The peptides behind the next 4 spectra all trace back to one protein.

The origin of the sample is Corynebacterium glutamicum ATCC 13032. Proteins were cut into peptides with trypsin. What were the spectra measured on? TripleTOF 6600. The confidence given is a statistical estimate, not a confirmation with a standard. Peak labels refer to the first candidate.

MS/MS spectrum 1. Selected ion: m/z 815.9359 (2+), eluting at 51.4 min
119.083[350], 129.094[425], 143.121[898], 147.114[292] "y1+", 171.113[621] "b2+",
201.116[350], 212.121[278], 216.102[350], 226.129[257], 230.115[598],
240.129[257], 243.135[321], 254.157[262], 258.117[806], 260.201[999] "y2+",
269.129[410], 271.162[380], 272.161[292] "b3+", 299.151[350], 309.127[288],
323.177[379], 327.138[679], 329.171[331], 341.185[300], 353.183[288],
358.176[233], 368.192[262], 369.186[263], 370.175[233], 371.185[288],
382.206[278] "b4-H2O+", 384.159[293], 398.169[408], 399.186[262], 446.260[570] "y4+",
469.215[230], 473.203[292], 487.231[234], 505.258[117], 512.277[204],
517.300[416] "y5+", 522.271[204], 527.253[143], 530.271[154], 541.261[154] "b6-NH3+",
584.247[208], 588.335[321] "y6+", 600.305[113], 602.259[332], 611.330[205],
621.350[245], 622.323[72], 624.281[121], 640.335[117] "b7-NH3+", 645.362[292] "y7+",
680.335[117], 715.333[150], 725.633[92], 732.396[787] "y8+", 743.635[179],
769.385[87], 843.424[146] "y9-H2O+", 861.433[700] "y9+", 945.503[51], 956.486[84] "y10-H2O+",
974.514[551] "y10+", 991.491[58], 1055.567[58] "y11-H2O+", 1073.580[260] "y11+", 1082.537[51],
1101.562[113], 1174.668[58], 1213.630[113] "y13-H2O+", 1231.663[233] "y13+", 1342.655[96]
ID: GLTQGTVIESGAAADIK, 0.99

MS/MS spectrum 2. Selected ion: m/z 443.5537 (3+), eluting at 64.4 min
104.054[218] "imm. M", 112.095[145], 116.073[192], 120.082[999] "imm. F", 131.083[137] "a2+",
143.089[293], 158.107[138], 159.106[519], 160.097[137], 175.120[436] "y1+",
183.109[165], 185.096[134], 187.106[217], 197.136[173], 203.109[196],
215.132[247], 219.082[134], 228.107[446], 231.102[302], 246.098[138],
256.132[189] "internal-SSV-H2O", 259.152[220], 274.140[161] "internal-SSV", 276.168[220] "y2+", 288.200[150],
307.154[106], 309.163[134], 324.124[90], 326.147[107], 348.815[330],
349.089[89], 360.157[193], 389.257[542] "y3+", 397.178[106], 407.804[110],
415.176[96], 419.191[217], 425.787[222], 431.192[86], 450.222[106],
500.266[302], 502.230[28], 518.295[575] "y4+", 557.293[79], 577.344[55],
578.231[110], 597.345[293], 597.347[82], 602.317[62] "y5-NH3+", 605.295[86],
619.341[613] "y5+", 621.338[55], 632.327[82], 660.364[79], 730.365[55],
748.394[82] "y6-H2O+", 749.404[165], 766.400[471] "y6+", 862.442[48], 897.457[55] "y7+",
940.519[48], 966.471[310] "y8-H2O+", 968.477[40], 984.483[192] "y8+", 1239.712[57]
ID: ASSVSMFTEITR, 0.99

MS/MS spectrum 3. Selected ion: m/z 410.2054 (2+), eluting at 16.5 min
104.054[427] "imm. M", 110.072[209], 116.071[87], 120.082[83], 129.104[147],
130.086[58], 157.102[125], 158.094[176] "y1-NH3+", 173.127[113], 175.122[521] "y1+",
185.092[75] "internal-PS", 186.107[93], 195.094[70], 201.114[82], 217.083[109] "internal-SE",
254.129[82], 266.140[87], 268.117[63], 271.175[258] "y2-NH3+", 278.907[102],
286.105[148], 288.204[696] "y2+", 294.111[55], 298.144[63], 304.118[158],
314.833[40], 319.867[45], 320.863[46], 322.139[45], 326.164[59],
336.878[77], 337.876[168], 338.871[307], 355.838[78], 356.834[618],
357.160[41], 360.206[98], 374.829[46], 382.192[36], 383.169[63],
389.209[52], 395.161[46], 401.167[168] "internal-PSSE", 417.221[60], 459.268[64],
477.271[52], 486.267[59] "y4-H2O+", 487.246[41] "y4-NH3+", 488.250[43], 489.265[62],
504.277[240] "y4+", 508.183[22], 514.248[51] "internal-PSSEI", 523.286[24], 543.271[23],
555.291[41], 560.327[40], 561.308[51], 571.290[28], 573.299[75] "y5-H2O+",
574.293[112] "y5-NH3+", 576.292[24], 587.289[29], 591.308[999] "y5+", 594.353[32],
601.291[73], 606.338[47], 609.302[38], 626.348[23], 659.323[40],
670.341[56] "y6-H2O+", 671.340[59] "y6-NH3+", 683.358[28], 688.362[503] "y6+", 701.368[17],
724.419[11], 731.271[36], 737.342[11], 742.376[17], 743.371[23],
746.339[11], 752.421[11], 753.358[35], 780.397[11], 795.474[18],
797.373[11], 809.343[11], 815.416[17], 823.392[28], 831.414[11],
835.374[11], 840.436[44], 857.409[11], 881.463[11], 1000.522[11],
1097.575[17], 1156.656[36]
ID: MPSSEIR, 0.99

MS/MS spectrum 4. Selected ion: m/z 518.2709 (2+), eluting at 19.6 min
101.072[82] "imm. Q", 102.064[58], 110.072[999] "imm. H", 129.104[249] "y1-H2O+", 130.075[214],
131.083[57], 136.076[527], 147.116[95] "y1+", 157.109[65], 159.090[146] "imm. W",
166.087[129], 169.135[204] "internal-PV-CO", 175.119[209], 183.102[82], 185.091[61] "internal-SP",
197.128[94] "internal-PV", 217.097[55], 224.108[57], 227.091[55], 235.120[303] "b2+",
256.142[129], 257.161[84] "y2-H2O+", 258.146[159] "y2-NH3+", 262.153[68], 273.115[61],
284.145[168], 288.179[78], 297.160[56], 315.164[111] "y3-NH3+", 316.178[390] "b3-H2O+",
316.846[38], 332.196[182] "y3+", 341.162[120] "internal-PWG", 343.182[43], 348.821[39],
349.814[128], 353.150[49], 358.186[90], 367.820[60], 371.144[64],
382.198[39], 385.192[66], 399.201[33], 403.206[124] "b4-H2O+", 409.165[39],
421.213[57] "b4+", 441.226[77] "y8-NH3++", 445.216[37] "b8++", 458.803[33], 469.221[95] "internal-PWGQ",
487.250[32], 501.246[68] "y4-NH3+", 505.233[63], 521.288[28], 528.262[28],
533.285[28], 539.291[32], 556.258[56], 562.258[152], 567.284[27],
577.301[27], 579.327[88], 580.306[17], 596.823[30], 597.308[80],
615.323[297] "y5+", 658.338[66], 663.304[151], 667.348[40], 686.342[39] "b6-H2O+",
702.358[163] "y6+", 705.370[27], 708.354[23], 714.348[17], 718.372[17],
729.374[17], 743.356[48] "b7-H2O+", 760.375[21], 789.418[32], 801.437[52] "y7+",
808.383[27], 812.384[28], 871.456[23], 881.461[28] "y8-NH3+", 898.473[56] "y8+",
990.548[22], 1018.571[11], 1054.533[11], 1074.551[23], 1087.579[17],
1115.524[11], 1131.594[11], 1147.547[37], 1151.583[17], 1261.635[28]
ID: HPVSPWGQK, 0.99

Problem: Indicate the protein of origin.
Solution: Large ribosomal subunit protein uL2 (rplB, Q8NT05).

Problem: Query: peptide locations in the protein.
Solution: ASSVSMFTEITR (15-26), GLTQGTVIESGAAADIK (110-126), MPSSEIR (177-183), HPVSPWGQK (245-253).

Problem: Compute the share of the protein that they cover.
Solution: Residue count: 45 covered of 280 total (16%).